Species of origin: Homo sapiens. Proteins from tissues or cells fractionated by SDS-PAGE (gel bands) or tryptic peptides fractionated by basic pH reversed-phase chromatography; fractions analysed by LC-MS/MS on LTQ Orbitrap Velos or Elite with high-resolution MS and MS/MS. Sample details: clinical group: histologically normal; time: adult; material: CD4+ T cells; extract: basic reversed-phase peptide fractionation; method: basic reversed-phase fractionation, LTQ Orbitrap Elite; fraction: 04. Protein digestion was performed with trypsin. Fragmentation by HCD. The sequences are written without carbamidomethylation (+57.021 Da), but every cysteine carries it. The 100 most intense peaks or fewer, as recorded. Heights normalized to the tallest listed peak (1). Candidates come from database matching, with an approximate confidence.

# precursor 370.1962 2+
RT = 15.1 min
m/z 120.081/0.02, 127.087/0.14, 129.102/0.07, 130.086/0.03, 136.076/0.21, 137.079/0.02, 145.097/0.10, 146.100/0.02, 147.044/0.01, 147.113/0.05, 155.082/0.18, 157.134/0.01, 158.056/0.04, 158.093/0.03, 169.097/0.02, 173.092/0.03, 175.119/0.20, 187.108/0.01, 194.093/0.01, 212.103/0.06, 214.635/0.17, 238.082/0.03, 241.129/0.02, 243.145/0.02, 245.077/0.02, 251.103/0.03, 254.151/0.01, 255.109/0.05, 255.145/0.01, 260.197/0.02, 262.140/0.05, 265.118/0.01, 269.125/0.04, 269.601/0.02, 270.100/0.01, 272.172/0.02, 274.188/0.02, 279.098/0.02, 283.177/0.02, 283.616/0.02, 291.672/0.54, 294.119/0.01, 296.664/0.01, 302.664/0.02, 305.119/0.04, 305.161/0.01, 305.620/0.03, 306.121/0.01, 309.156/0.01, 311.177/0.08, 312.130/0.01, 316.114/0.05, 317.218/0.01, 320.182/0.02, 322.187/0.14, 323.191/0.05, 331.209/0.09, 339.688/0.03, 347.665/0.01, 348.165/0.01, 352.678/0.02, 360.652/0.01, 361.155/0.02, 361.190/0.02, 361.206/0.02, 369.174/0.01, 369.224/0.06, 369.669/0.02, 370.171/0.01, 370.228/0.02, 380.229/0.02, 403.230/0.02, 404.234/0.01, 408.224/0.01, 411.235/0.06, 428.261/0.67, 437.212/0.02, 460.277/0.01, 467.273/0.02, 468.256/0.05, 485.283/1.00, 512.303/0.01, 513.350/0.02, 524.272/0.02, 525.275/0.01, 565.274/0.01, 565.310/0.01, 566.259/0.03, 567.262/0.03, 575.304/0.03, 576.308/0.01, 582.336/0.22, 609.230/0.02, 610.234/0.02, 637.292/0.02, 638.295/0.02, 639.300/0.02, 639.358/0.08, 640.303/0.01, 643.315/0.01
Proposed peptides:
1. [Carbamyl]-GGPGPGVR | 99%
Modified residues: carbamylation on the N-terminus; Chemical formula: C30H50N12O10; Error: +0.8 ppm; Organism: Homo sapiens; Precursor neutral mass: 738.378 Da; Residues the ladder does not order: none
Fragment matches: 175.12 (y1), 274.19 (y2), 331.21 (y3), 428.26 (y4), 214.64 (y4²⁺), 485.28 (y5), 243.15 (y5²⁺), 582.34 (y6), 291.67 (y6²⁺), 639.36 (y7), 320.18 (y7²⁺), 158.06 (b2), 255.11 (b3), 312.13 (b4), 565.27 (b7), 158.09 (y1-NH3), 411.24 (y4-NH3), 468.26 (y5-NH3), 565.31 (y6-NH3), 294.12 (b4-H2O), 361.19 (parent-H2O²⁺), 127.09 (GP-CO internal), 155.08 (GP internal), 212.10 (GPG internal), 254.15 (PGV internal), 309.16 (GPGP internal), 408.22 (PGPGV internal)